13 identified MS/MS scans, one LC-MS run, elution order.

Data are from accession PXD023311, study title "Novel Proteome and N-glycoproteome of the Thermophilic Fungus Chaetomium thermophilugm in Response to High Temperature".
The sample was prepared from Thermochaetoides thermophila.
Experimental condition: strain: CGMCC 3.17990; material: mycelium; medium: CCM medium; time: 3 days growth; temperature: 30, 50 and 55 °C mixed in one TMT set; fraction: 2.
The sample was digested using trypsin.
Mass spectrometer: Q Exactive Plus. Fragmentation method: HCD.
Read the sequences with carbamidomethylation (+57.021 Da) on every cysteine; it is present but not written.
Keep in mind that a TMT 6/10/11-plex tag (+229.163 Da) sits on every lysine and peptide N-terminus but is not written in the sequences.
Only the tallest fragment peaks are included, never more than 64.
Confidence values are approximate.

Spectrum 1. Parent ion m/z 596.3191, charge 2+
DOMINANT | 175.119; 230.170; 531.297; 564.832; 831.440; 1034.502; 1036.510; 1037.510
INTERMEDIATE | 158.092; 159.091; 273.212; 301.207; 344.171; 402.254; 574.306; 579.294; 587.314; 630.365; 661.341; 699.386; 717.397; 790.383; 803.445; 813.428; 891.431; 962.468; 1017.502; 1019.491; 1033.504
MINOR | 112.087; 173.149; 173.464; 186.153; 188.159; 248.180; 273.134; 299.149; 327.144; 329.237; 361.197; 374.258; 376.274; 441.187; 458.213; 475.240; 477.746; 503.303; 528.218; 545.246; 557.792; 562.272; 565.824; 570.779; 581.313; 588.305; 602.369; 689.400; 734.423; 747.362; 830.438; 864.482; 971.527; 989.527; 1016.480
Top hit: ATEVSNWR - confident
Modifications: only the fixed ones
Theoretical neutral mass: 1190.6247 Da
Intensity explained: 53%
Cleavages seen: 7 of 7
From protein: Translation initiation factor 4B-like protein (CTHT_0026950, G0S6U9)
Stretches of unproven order: none
Peak assignments: 175.119 [y1 +R], 361.197 [y2 +W], 475.240 [y3 +N], 562.272 [y4 +S], 661.341 [y5 +V], 790.383 [y6 +E], 891.431 [y7 +T], 301.207 [b1 +A], 402.254 [b2 +T], 531.297 [b3 +E], 630.365 [b4 +V], 717.397 [b5 +S], 831.440 [b6 +N], 158.092 [y1-17], 344.171 [y2-17], 458.213 [y3-17], 545.246 [y4-17], 699.386 [b5-18], 813.428 [b6-18], 273.212 [a1], 374.258 [a2], 503.303 [a3], 602.369 [a4], 689.400 [a5], 803.445 [a6], 587.314 [parent-18^2], 112.087 [imm. R-17], 159.091 [imm. W], 230.170 [tag ion]

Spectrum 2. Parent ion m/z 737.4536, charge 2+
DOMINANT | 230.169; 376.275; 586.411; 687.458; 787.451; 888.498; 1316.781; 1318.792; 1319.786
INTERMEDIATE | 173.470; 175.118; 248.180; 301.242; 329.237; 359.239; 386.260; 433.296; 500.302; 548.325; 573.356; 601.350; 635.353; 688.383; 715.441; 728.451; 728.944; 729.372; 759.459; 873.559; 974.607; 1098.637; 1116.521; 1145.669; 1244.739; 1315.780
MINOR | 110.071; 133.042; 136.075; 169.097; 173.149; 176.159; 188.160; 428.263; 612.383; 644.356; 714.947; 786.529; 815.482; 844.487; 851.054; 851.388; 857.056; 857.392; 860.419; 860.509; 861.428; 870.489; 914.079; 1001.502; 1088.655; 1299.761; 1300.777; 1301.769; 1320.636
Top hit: VGNTSVTPLK - confident
Modifications: only the fixed ones
Theoretical neutral mass: 1472.8968 Da
Intensity explained: 54%
Cleavages seen: 8 of 9
From protein: Tubulin-tyrosine ligase-like protein (CTHT_0042910, G0SAN5)
Stretches of unproven order: P8-L9
Peak assignments: 376.275 [y1 +K], 586.411 [y3 +PL], 687.458 [y4 +T], 786.529 [y5 +V], 873.559 [y6 +S], 974.607 [y7 +T], 1088.655 [y8 +N], 1145.669 [y9 +G], 329.237 [b1 +V], 386.260 [b2 +G], 500.302 [b3 +N], 601.350 [b4 +T], 688.383 [b5 +S], 787.451 [b6 +V], 888.498 [b7 +T], 1098.637 [b9 +PL], 870.489 [b7-18], 301.242 [a1], 573.356 [a4], 759.459 [a6], 728.451 [parent-18^2], 728.944 [parent-17^2], 230.169 [tag ion]

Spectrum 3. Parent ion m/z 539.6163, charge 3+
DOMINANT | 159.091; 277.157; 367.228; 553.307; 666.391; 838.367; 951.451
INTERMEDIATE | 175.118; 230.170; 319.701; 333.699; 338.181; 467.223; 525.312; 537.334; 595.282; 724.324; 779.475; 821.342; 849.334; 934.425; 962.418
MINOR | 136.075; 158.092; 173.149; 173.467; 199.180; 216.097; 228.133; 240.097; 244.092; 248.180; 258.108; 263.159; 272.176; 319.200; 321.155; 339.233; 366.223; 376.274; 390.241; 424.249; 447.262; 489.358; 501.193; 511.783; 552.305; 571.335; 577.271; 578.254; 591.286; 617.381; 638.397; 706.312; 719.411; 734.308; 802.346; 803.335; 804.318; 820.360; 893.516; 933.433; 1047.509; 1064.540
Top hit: HWLLNEQEYR - confident
Modifications: only the fixed ones
Theoretical neutral mass: 1615.8310 Da
Intensity explained: 83%
Cleavages seen: 9 of 9
From protein: Beta-glucosidase cel3A (CTHT_0046670, G0S9P9)
Stretches of unproven order: none
Peak assignments: 175.118 [y1 +R], 338.181 [y2 +Y], 467.223 [y3 +E], 595.282 [y4 +Q], 724.324 [y5 +E], 838.367 [y6 +N], 951.451 [y7 +L], 1064.540 [y8 +L], 367.228 [b1 +H], 553.307 [b2 +W], 277.157 [b2^2], 666.391 [b3 +L], 333.699 [b3^2], 779.475 [b4 +L], 390.241 [b4^2], 893.516 [b5 +N], 447.262 [b5^2], 511.783 [b6^2 +E], 158.092 [y1-17], 321.155 [y2-17], 577.271 [y4-18], 578.254 [y4-17], 706.312 [y5-18], 820.360 [y6-18], 821.342 [y6-17], 933.433 [y7-18], 934.425 [y7-17], 1047.509 [y8-17], 339.233 [a1], 525.312 [a2], 638.397 [a3], 216.097 [internal NE-28], 228.133 [internal LN], 240.097 [internal EQ-18], 244.092 [internal NE], 258.108 [internal EQ], 501.193 [internal NEQE], 136.075 [imm. Y], 159.091 [imm. W], 230.170 [tag ion]

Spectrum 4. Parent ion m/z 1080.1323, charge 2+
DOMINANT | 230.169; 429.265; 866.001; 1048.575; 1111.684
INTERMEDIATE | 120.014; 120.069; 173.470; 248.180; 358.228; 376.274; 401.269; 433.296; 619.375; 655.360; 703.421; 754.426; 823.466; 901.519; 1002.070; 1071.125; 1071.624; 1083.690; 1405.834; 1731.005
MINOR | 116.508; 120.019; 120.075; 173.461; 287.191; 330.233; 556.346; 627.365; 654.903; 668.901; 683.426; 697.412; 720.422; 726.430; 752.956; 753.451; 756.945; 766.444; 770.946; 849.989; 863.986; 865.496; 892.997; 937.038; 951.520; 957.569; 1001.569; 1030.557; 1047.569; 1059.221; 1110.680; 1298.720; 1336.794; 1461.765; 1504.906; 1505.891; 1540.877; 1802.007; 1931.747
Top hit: GAAPEVKPQGFWGK - confident
Modifications: only the fixed ones
Theoretical neutral mass: 2158.2507 Da
Intensity explained: 79%
Cleavages seen: 12 of 13
From protein: ATP synthase f chain-like protein (CTHT_0039330, G0S3Y6)
Stretches of unproven order: P4-E5
Peak assignments: 376.274 [y1 +K], 433.296 [y2 +G], 619.375 [y3 +W], 766.444 [y4 +F], 823.466 [y5 +G], 951.520 [y6 +Q], 1048.575 [y7 +P], 1405.834 [y8 +K], 703.421 [y8^2], 1504.906 [y9 +V], 752.956 [y9^2], 1731.005 [y11 +PE], 866.001 [y11^2], 901.519 [y12^2 +A], 937.038 [y13^2 +A], 287.191 [b1 +G], 358.228 [b2 +A], 429.265 [b3 +A], 655.360 [b5 +PE], 754.426 [b6 +V], 1111.684 [b7 +K], 556.346 [b7^2], 1336.794 [b9 +PQ], 668.901 [b9^2], 697.412 [b10^2 +G], 1540.877 [b11 +F], 770.946 [b11^2], 863.986 [b12^2 +W], 330.233 [a2], 401.269 [a3], 627.365 [a5], 726.430 [a6], 1083.690 [a7], 1071.125 [parent-18^2], 1071.624 [parent-17^2], 683.426 [internal PEVK], 230.169 [tag ion], 753.451 [y9^2 M+1]

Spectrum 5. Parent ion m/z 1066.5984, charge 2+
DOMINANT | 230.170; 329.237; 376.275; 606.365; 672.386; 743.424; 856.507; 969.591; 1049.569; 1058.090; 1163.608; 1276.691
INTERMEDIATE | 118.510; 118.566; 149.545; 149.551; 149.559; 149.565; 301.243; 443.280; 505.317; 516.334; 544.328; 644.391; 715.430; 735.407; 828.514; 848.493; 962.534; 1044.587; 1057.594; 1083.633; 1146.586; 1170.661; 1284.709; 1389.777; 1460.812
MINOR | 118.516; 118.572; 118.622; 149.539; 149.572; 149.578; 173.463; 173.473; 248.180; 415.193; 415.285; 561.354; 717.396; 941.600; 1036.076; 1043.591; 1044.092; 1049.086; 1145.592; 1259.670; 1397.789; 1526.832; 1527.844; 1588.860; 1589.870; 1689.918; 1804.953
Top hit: VNTQALINSNLETEK - confident
Modifications: only the fixed ones
Theoretical neutral mass: 2131.1890 Da
Intensity explained: 86%
Cleavages seen: 14 of 14
From protein: PH domain-containing protein (CTHT_0043960, G0S8Z2)
Stretches of unproven order: none
Peak assignments: 376.275 [y1 +K], 505.317 [y2 +E], 606.365 [y3 +T], 735.407 [y4 +E], 848.493 [y5 +L], 962.534 [y6 +N], 1049.569 [y7 +S], 1163.608 [y8 +N], 1276.691 [y9 +I], 1389.777 [y10 +L], 1460.812 [y11 +A], 1588.860 [y12 +Q], 1689.918 [y13 +T], 329.237 [b1 +V], 443.280 [b2 +N], 544.328 [b3 +T], 672.386 [b4 +Q], 743.424 [b5 +A], 856.507 [b6 +L], 969.591 [b7 +I], 1083.633 [b8 +N], 1170.661 [b9 +S], 1284.709 [b10 +N], 1397.789 [b11 +L], 1526.832 [b12 +E], 717.396 [y4-18], 1145.592 [y8-18], 1146.586 [y8-17], 1259.670 [y9-17], 301.243 [a1], 415.285 [a2], 516.334 [a3], 644.391 [a4], 715.430 [a5], 828.514 [a6], 941.600 [a7], 1057.594 [parent-18^2], 1058.090 [parent-17^2], 415.193 [internal NTQA], 230.170 [tag ion], 1527.844 [b12 M+1], 1589.870 [y12 M+1]

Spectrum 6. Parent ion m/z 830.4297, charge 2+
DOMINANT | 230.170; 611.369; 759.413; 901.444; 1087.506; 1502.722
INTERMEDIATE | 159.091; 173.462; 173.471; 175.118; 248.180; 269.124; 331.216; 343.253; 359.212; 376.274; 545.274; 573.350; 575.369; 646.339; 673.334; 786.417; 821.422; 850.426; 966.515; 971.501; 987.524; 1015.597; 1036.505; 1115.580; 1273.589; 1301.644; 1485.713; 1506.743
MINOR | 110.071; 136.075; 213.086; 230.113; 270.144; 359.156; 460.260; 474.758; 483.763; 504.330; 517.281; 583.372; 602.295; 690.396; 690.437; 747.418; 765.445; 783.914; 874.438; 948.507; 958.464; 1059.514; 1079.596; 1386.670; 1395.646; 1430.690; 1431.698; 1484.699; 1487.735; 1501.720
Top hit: EGEGALDGEWLVR - confident
Modifications: only the fixed ones
Theoretical neutral mass: 1658.8467 Da
Intensity explained: 54%
Cleavages seen: 11 of 12
From protein: Riboflavin kinase (CTHT_0041380, G0SA87)
Stretches of unproven order: G2-E3
Peak assignments: 175.118 [y1 +R], 573.350 [y4 +WLV], 759.413 [y6 +GE], 874.438 [y7 +D], 987.524 [y8 +L], 1115.580 [y10 +GA], 1301.644 [y12 +GE], 359.212 [b1 +E], 545.274 [b3 +GE], 602.295 [b4 +G], 673.334 [b5 +A], 786.417 [b6 +L], 901.444 [b7 +D], 958.464 [b8 +G], 1087.506 [b9 +E], 1273.589 [b10 +W], 1386.670 [b11 +L], 331.216 [a1], 517.281 [a3], 1059.514 [a9], 821.422 [parent-18^2], 159.091 [imm. W], 230.170 [tag ion]
Probable co-eluting peptide: TEWPLDGGSIK [z=2] - 376.274 [y1], 460.260 [b2], 646.339 [b3], 690.437 [y5], 971.501 [b6], 1015.597 [y8]

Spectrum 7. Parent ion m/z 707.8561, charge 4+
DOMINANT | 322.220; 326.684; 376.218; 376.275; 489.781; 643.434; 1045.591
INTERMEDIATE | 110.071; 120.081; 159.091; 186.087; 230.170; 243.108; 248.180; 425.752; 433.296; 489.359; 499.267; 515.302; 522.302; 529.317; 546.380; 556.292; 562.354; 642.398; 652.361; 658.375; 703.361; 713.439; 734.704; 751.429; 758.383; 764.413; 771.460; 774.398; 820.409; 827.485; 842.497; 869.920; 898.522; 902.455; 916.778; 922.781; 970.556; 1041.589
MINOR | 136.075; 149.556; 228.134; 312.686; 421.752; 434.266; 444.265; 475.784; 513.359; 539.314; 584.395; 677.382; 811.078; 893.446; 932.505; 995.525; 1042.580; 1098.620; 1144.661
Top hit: ADILANATNATGSSNTGFESDWK - fairly confident
Modifications: only the fixed ones
Theoretical neutral mass: 2827.4030 Da
Intensity explained: 20%
Cleavages seen: 9 of 22
From protein: Uncharacterized protein (CTHT_0069290, G0SHA3)
Stretches of unproven order: A1-I3, T8-E19
Peak assignments: 376.275 [y1 +K], 562.354 [y2 +W], 677.382 [y3 +D], 764.413 [y4 +S], 529.317 [b3 +ADI], 642.398 [b4 +L], 713.439 [b5 +A], 827.485 [b6 +N], 898.522 [b7 +A], 703.361 [parent-18^4], 120.081 [imm. F], 159.091 [imm. W], 230.170 [tag ion]

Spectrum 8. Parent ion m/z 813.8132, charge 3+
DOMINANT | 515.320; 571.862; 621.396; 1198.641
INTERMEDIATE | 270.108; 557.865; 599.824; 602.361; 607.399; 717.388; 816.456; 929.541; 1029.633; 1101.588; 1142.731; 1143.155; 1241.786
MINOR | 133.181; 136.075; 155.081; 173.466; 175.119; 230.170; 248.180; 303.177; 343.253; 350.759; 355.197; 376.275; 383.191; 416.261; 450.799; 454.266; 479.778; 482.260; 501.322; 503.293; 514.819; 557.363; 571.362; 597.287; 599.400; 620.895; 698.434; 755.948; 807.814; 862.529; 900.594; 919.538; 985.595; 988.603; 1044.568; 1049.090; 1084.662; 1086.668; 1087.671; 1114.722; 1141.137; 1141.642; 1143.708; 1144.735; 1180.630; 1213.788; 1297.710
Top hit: IKAEELVPGDIVDVSIGAR - confident
Modifications: only the fixed ones
Theoretical neutral mass: 2438.4150 Da
Intensity explained: 80%
Cleavages seen: 16 of 18
From protein: Calcium-transporting ATPase (CTHT_0054200, G0SBN4)
Stretches of unproven order: A3-E4, G17-A18
Peak assignments: 175.119 [y1 +R], 303.177 [y3 +GA], 416.261 [y4 +I], 503.293 [y5 +S], 602.361 [y6 +V], 717.388 [y7 +D], 816.456 [y8 +V], 929.541 [y9 +I], 1044.568 [y10 +D], 1101.588 [y11 +G], 1198.641 [y12 +P], 599.824 [y12^2], 1297.710 [y13 +V], 1049.090 [y18^2], 343.253 [b1 +I], 350.759 [b2^2 +K], 900.594 [b4 +AE], 450.799 [b4^2], 1029.633 [b5 +E], 515.320 [b5^2], 571.862 [b6^2 +L], 1241.786 [b7 +V], 621.396 [b7^2], 698.434 [b9^2 +PG], 755.948 [b10^2 +D], 919.538 [b13^2 +IVD], 1180.630 [y12-18], 1213.788 [a7], 807.814 [parent-18^3], 155.081 [internal PG], 270.108 [internal PGD], 383.191 [internal PGDI], 482.260 [internal PGDIV], 597.287 [internal PGDIVD], 230.170 [tag ion]

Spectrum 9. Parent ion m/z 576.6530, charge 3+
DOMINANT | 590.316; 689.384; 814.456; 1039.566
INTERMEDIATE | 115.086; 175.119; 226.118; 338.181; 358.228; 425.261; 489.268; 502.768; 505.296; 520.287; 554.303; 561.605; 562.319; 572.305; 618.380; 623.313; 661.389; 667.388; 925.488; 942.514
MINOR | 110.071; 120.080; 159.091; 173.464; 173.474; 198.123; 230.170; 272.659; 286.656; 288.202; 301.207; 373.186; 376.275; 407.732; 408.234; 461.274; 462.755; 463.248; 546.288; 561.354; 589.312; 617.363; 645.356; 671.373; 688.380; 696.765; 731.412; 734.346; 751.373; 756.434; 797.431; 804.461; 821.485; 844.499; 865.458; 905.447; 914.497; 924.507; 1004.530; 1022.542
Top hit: AGMTVPQFIEHLR - confident
Modifications: only the fixed ones
Theoretical neutral mass: 1726.9392 Da
Intensity explained: 75%
Cleavages seen: 12 of 12
From protein: Translocation protein SEC62 (CTHT_0038490, G0S8L3)
Stretches of unproven order: none
Peak assignments: 175.119 [y1 +R], 288.202 [y2 +L], 425.261 [y3 +H], 554.303 [y4 +E], 667.388 [y5 +I], 814.456 [y6 +F], 407.732 [y6^2], 942.514 [y7 +Q], 1039.566 [y8 +P], 520.287 [y8^2], 301.207 [b1 +A], 358.228 [b2 +G], 489.268 [b3 +M], 590.316 [b4 +T], 689.384 [b5 +V], 914.497 [b7 +PQ], 408.234 [y3-17], 797.431 [y6-17], 924.507 [y7-18], 925.488 [y7-17], 462.755 [y7-18^2], 463.248 [y7-17^2], 1022.542 [y8-17], 572.305 [b4-18], 671.373 [b5-18], 461.274 [a3], 562.319 [a4], 661.389 [a5], 198.123 [internal PQ-28], 226.118 [internal PQ], 373.186 [internal PQF], 110.071 [imm. H], 120.080 [imm. F], 230.170 [tag ion]

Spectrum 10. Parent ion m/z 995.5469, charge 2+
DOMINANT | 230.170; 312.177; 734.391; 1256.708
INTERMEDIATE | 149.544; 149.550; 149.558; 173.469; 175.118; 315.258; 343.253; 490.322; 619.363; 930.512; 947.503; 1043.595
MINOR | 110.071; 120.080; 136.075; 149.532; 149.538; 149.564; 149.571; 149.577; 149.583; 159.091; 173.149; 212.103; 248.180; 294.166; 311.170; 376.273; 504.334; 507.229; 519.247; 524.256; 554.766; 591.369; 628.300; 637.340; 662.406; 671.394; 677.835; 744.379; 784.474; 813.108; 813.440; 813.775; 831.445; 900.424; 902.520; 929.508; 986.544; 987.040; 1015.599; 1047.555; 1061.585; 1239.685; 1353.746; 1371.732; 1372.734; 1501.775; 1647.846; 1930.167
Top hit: IFEDPVIPNVLPDHR - confident
Modifications: only the fixed ones
Theoretical neutral mass: 1989.0887 Da
Intensity explained: 74%
Cleavages seen: 11 of 14
From protein: Aminoglycoside phosphotransferase domain-containing protein (CTHT_0003060, G0RZI3)
Stretches of unproven order: P8-V10, P12-D13
Peak assignments: 175.118 [y1 +R], 312.177 [y2 +H], 524.256 [y4 +PD], 637.340 [y5 +L], 947.503 [y8 +PNV], 1256.708 [y11 +PVI], 1371.732 [y12 +D], 1647.846 [y14 +FE], 343.253 [b1 +I], 490.322 [b2 +F], 619.363 [b3 +E], 734.391 [b4 +D], 831.445 [b5 +P], 930.512 [b6 +V], 1043.595 [b7 +I], 1353.746 [b10 +PNV], 294.166 [y2-18], 507.229 [y4-17], 1239.685 [y11-17], 315.258 [a1], 591.369 [a3], 902.520 [a6], 1015.599 [a7], 986.544 [parent-18^2], 987.040 [parent-17^2], 212.103 [internal PN], 311.170 [internal PNV], 110.071 [imm. H], 120.080 [imm. F], 230.170 [tag ion], 1372.734 [y12 M+1]

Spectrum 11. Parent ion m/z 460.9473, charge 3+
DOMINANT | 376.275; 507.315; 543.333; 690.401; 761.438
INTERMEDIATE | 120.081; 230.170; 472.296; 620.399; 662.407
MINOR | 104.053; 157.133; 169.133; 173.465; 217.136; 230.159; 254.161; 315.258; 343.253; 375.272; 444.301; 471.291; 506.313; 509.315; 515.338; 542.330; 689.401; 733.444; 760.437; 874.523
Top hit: IEAFAIMK - confident
Modifications: only the fixed ones
Theoretical neutral mass: 1379.8252 Da
Intensity explained: 93%
Cleavages seen: 7 of 7
From protein: threonine--tRNA ligase (CTHT_0048800, G0SB41)
Stretches of unproven order: none
Peak assignments: 376.275 [y1 +K], 507.315 [y2 +M], 254.161 [y2^2], 620.399 [y3 +I], 343.253 [b1 +I], 472.296 [b2 +E], 543.333 [b3 +A], 690.401 [b4 +F], 761.438 [b5 +A], 874.523 [b6 +I], 315.258 [a1], 444.301 [a2], 515.338 [a3], 662.407 [a4], 733.444 [a5], 104.053 [imm. M], 120.081 [imm. F], 230.170 [tag ion]

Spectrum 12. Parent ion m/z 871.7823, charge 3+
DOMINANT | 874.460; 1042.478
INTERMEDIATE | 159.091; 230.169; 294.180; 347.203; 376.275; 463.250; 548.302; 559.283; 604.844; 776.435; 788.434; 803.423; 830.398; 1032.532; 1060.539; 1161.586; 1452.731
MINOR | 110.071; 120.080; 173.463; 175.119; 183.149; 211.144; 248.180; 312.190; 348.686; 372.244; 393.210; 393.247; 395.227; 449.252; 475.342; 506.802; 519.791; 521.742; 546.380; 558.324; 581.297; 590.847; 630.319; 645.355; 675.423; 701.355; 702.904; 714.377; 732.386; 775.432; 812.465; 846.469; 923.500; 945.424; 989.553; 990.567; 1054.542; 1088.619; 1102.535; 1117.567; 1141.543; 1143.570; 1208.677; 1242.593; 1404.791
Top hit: AAWSSAAWTPLTVPDEAAPDATR - fairly confident
Modifications: only the fixed ones
Theoretical neutral mass: 2612.3074 Da
Intensity explained: 64%
Cleavages seen: 18 of 22
From protein: Kynurenine formamidase (CTHT_0015770, G0S228)
Stretches of unproven order: A1-A2, P10-L11, P19-D20, A21-T22
Peak assignments: 175.119 [y1 +R], 347.203 [y3 +AT], 559.283 [y5 +PD], 630.319 [y6 +A], 701.355 [y7 +A], 830.398 [y8 +E], 945.424 [y9 +D], 1042.478 [y10 +P], 521.742 [y10^2], 1141.543 [y11 +V], 1242.593 [y12 +T], 1452.731 [y14 +PL], 372.244 [b2 +AA], 558.324 [b3 +W], 645.355 [b4 +S], 732.386 [b5 +S], 803.423 [b6 +A], 874.460 [b7 +A], 1060.539 [b8 +W], 1161.586 [b9 +T], 714.377 [b5-18], 1143.570 [b9-18], 775.432 [a6], 846.469 [a7], 183.149 [internal PL-28], 211.144 [internal PL], 294.180 [internal TPL-18], 312.190 [internal TPL], 159.091 [imm. W], 230.169 [tag ion]

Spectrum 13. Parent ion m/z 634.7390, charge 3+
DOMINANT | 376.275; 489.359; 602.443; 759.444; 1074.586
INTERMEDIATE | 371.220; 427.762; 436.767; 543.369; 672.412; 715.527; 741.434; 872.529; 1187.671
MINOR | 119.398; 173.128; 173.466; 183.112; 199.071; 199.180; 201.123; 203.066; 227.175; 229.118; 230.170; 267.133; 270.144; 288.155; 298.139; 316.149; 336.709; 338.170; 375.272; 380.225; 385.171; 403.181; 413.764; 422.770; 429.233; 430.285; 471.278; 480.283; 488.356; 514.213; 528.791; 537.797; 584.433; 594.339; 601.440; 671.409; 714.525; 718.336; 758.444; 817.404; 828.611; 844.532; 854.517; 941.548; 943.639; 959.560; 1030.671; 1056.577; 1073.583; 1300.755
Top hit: TVIESISDLLLIK - fairly confident
Modifications: only the fixed ones
Theoretical neutral mass: 1901.1855 Da
Intensity explained: 83%
Cleavages seen: 11 of 12
From protein: Exportin-T (CTHT_0070330, G0SHK4)
Stretches of unproven order: T1-V2
Peak assignments: 376.275 [y1 +K], 489.359 [y2 +I], 602.443 [y3 +L], 715.527 [y4 +L], 828.611 [y5 +L], 943.639 [y6 +D], 1030.671 [y7 +S], 430.285 [b2 +TV], 543.369 [b3 +I], 672.412 [b4 +E], 759.444 [b5 +S], 872.529 [b6 +I], 959.560 [b7 +S], 1074.586 [b8 +D], 1187.671 [b9 +L], 1300.755 [b10 +L], 584.433 [y3-18], 671.409 [y10-18^2], 741.434 [b5-18], 854.517 [b6-18], 941.548 [b7-18], 1056.577 [b8-18], 844.532 [a6], 173.128 [internal SI-28], 183.112 [internal SI-18], 199.180 [internal LL-28], 201.123 [internal SI], 203.066 [internal SD], 227.175 [internal LL], 229.118 [internal DL], 270.144 [internal SIS-18], 288.155 [internal SIS], 298.139 [internal ISD-18], 316.149 [internal ISD], 403.181 [internal SISD], 429.233 [internal VIES], 230.170 [tag ion]